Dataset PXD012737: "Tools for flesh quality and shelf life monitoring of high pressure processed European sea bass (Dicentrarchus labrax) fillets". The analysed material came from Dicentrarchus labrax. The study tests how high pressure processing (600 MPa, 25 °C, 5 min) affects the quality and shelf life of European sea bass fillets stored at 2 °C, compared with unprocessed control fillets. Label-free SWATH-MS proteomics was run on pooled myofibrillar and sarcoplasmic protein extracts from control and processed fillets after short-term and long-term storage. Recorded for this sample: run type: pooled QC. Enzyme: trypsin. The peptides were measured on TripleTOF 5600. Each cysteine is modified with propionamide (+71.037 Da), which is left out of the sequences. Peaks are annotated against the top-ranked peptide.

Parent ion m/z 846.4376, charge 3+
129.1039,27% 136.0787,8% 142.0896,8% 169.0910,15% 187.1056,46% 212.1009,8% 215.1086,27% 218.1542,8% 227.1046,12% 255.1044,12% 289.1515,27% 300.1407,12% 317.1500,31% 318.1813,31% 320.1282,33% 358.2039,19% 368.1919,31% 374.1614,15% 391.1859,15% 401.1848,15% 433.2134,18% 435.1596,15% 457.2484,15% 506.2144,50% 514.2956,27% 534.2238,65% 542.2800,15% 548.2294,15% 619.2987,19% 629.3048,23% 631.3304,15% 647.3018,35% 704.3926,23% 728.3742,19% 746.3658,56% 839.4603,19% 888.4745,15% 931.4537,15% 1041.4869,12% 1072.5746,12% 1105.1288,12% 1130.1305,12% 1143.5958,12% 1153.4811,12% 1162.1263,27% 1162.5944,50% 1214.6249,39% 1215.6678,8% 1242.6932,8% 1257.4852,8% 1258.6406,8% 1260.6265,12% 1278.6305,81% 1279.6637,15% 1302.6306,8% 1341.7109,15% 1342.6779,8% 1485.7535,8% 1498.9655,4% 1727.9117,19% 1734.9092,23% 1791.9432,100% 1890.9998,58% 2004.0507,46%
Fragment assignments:
218.1542: y2 +KA
1278.6305: y11
839.4603: y15^2+
1734.9092: y16 +G
1791.9432: y17 +G
1890.9998: y18 +V
2004.0507: y19 +L
1162.1263: y22^2+ +DGF
534.2238: b5
647.3018: b6 +L
746.3658: b7 +V
931.4537: b10 +GGA
1485.7535: b15
1260.6265: y11-18
629.3048: b6-18
728.3742: b7-18
1727.9117: b17-18
187.1056: a2
227.1046: int PE
318.1813: int GFL
ID: DVDGFLVGGASLKPEFIEIM(ox)NAKA (90%)
Molecular formula: C114H181N27O36S
Theoretical neutral mass: 2536.2883 Da
Matched intensity: 48%
Bond coverage: 10 of 23
Stretches of unproven order: D1-V2, D3-F5, S11-K13, P14-E15, F16-A22, K23-A24